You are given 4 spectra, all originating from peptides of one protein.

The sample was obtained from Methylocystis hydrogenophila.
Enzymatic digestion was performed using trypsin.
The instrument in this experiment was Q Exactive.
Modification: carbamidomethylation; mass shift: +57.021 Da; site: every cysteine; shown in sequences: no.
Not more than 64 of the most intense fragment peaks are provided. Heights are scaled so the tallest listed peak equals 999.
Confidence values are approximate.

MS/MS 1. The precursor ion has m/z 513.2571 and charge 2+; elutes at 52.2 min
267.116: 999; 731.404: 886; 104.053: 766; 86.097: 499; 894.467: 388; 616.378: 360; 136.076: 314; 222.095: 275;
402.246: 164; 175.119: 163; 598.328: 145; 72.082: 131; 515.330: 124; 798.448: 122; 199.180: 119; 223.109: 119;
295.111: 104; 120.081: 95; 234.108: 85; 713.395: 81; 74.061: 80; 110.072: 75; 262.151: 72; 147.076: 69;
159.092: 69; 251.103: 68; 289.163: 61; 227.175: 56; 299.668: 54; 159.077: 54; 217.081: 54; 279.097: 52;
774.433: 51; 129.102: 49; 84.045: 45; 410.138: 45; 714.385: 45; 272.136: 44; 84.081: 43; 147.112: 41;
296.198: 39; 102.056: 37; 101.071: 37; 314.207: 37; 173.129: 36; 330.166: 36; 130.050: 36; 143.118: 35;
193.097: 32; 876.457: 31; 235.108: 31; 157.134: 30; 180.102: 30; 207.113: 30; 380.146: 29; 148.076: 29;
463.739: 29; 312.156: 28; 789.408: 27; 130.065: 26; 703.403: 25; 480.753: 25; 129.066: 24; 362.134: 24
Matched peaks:
y1 +R: 175.119
y2 +N: 289.163
y3 +L: 402.246
y4 +L: 515.330
y5 +T: 616.378
y6 +D: 731.404
y7 +Y: 894.467
b2 +MY: 295.111
b3 +D: 410.138
y2-NH3: 272.136
y6-H2O: 713.395
y6-NH3: 714.385
y7-H2O: 876.457
a2: 267.116
internal-LL-CO: 199.180
internal-DT: 217.081
internal-LL: 227.175
internal-YD-CO: 251.103
internal-YD: 279.097
internal-DTL-H2O: 312.156
internal-DTL: 330.166
internal-YDT-H2O: 362.134
internal-YDT: 380.146
immonium T: 74.061
immonium L/I: 86.097
immonium M: 104.053
immonium Y: 136.076
Match: MYDTLLNR (0.99)

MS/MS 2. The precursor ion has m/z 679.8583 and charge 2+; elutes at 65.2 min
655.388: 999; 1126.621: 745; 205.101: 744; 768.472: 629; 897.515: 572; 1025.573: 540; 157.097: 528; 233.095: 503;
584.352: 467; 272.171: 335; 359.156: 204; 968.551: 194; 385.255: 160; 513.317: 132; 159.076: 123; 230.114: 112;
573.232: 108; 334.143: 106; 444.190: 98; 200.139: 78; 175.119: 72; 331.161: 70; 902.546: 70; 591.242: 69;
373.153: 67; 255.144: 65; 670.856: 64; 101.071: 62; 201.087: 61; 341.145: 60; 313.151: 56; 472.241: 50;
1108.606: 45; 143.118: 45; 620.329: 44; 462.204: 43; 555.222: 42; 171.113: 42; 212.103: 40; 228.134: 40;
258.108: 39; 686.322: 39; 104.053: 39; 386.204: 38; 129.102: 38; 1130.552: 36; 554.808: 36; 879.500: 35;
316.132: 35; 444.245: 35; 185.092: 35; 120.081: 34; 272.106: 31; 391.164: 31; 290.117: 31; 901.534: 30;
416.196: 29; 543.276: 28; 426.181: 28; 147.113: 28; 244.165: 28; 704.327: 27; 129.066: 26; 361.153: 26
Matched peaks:
y1 +R: 175.119
y2 +P: 272.171
y3 +L: 385.255
y4 +Q: 513.317
y5 +A: 584.352
y6 +A: 655.388
y7 +I: 768.472
y8 +E: 897.515
y9 +A: 968.551
y10 +G: 1025.573
y11 +T: 1126.621
b2 +TM: 233.095
b3 +T: 334.143
b4 +G: 391.164
b5 +A: 462.204
b6 +E: 591.242
b7 +I: 704.327
y2-NH3: 255.144
y8-H2O: 879.500
y11-H2O: 1108.606
y11-H2O^2: 554.808
y12-H2O^2: 620.329
b3-H2O: 316.132
b4-H2O: 373.153
b5-H2O: 444.190
b6-H2O: 573.232
b7-H2O: 686.322
a2: 205.101
precursor-H2O^2: 670.856
internal-GA: 129.066
internal-TG: 159.076
internal-AE: 201.087
internal-TGA-H2O: 212.103
internal-TGA: 230.114
internal-GAE: 258.108
internal-MTG-H2O: 272.106
internal-MTG: 290.117
internal-TGAE: 359.156
internal-MTGA: 361.153
immonium Q: 101.071
immonium M: 104.053
Match: TMTGAEIAAQLPR (0.99)

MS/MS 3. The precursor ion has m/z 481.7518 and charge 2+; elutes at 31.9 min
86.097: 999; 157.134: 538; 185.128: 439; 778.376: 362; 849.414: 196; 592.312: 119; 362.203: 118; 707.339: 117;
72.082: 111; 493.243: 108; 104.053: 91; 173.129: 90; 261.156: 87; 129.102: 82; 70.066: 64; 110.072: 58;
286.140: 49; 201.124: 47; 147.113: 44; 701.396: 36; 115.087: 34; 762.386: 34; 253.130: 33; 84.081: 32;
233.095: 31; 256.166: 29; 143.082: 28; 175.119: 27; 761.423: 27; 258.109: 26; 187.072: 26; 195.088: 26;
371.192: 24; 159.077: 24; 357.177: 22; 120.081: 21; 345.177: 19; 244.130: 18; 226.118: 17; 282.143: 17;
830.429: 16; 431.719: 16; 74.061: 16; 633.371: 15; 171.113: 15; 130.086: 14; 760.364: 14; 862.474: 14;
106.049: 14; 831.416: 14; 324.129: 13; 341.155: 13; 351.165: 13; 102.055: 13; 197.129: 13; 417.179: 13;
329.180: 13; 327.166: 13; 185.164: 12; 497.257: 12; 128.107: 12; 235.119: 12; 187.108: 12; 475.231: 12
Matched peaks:
y1 +K: 147.113
y2 +N: 261.156
y3 +T: 362.203
y4 +M: 493.243
y5 +V: 592.312
y6 +D: 707.339
y7 +A: 778.376
y8 +A: 849.414
b2 +LA: 185.128
b3 +A: 256.166
b4 +D: 371.192
y1-H2O: 129.102
y1-NH3: 130.086
y2-NH3: 244.130
y3-NH3: 345.177
y4-H2O: 475.231
y7-H2O: 760.364
a2: 157.134
internal-AA-CO: 115.087
internal-AA: 143.082
internal-AD-CO: 159.077
internal-AD: 187.072
internal-MT: 233.095
internal-AAD: 258.109
internal-ADV: 286.140
internal-AADV: 357.177
internal-ADVM: 417.179
immonium V: 72.082
immonium T: 74.061
immonium K-NH3: 84.081
immonium L/I: 86.097
immonium M: 104.053
Match: LAADVMTNK (0.99)

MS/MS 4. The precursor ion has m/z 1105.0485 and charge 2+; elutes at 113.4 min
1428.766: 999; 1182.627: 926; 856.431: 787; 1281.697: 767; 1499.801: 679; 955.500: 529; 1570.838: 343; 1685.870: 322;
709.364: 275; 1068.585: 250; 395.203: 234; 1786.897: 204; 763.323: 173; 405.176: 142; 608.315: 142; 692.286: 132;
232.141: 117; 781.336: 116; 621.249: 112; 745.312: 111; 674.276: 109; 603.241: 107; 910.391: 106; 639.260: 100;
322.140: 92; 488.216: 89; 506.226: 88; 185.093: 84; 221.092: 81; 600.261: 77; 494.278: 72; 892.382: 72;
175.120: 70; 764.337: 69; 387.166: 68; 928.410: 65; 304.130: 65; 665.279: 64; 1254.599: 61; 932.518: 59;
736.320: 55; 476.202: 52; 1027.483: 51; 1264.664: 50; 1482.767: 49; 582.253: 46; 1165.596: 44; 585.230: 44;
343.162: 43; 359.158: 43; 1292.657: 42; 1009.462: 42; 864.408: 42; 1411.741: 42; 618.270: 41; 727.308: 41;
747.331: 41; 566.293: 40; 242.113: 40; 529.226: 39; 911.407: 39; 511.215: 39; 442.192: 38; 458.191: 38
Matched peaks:
y1 +R: 175.120
y2 +G: 232.141
y3 +Y: 395.203
y4 +V: 494.278
y5 +N: 608.315
y6 +T: 709.364
y7 +F: 856.431
y8 +V: 955.500
y9 +L: 1068.585
y10 +N: 1182.627
y11 +V: 1281.697
y12 +F: 1428.766
y13 +A: 1499.801
y14 +A: 1570.838
y15 +D: 1685.870
y16 +T: 1786.897
b2 +YG: 221.092
b3 +T: 322.140
b6 +TTD: 639.260
b8 +AA: 781.336
b9 +F: 928.410
b10 +V: 1027.483
b12 +NL: 1254.599
y10-NH3: 1165.596
y11-NH3: 1264.664
y12-NH3: 1411.741
y13-NH3: 1482.767
b3-H2O: 304.130
b4-H2O: 405.176
b5-H2O: 506.226
b6-H2O: 621.249
b7-H2O: 692.286
b8-H2O: 763.323
b9-H2O: 910.391
b10-H2O: 1009.462
internal-TDAA: 359.158
Match: YGTTTDAAFVNLVFTNVYGR (0.99)

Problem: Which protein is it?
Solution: DUF4214 domain-containing protein (EHO51_00090, A0A3G8M069, Methylocystis rosea).